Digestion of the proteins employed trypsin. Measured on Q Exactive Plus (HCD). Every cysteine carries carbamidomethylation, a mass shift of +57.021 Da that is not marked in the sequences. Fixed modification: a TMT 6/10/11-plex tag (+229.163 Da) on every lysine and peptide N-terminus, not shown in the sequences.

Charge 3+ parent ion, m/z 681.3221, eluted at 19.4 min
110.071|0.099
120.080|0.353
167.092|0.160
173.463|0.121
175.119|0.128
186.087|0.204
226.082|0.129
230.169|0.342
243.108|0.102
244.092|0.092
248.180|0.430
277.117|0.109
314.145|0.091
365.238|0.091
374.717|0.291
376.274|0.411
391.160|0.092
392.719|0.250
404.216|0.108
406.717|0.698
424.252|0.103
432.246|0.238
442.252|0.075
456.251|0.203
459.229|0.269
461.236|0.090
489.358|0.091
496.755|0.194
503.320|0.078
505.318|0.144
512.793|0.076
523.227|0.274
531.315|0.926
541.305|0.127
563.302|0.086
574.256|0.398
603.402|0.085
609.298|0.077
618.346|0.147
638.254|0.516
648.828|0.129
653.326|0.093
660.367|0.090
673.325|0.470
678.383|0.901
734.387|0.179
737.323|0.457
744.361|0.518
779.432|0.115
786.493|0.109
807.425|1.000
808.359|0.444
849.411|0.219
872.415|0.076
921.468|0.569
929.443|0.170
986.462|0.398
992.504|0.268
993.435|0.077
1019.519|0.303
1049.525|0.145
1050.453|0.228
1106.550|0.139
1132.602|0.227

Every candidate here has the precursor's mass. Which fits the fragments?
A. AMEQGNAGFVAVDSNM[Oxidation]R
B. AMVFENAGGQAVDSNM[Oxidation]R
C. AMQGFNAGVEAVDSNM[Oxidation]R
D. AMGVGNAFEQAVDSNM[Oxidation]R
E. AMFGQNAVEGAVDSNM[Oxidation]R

B
The b and y ion matches total 6 for A, 15 for B, 6 for C, 7 for D and 6 for E.

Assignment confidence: 99%
Peak labels:
120.080: Imm-F
175.119: y1
186.087: int. NA
226.082: int. EN-H2O
230.169: cleaved tag
243.108: int. NAG
244.092: int. EN
277.117: int. FE
314.145: int. AGGQ
391.160: int. FEN
432.246: b2
459.229: y4-CH4SO
503.320: a3
523.227: y4
531.315: b3
574.256: y5-CH4SO
638.254: y5
660.367: b4-H2O
673.325: y6-CH4SO
678.383: b4
737.323: y6
744.361: y7-CH4SO
779.432: a5
807.425: b5
808.359: y7
872.415: y8-CH4SO
921.468: b6
929.443: y9-CH4SO
986.462: y10-CH4SO
992.504: b7
993.435: y9
1049.525: b8
1050.453: y10
1106.550: b9